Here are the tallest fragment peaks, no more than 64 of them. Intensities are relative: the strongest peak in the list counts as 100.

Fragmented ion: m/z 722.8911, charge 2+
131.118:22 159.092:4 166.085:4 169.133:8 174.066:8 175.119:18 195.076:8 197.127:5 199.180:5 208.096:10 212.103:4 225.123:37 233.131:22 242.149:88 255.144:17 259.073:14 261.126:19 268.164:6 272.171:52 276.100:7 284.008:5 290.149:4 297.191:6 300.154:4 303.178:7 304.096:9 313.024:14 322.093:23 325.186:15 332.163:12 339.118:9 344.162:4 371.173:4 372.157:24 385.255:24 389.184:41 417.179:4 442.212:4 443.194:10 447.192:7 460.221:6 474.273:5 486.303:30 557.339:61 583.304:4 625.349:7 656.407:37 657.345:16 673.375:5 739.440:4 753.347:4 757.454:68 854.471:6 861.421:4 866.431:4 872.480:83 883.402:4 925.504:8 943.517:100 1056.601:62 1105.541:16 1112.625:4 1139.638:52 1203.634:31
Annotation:
175.119  y1
272.171  y2
385.255  y3
486.303  y4
557.339  y5
656.407  y6
757.454  y7
872.480  y8
943.517  y9
1056.601  y10
1203.634  y11
242.149  b2
389.184  b3
255.144  y2-NH3
739.440  y7-H2O
854.471  y8-H2O
925.504  y9-H2O
1139.638  y11-CH4SO
657.345  y12-H2O^2
225.123  b2-NH3
325.186  b3-CH4SO
371.173  b3-H2O
372.157  b3-NH3
233.131  M(ox)L-CO internal
261.126  M(ox)L internal
276.100  QM(ox) internal
300.154  LAD internal
332.163  M(ox)LA internal
447.192  M(ox)LAD internal
460.221  QM(ox)LA internal
Peptide call: IQM(ox)LADTVATLPR, near certain
Modifications: oxidation on M3
Molecular formula: C62H109N17O20S
Theoretical neutral mass: 1443.7756 Da
Precursor error: -5.5 ppm
Bonds covered: 11 of 12
Protein match: Cytohesin-interacting protein (CYTIP, O60759)
Measured neutral mass: 1443.768 Da
Order not shown by the fragments: I1-Q2

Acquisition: organism=Homo sapiens. enzyme=trypsin. These are HCD spectra.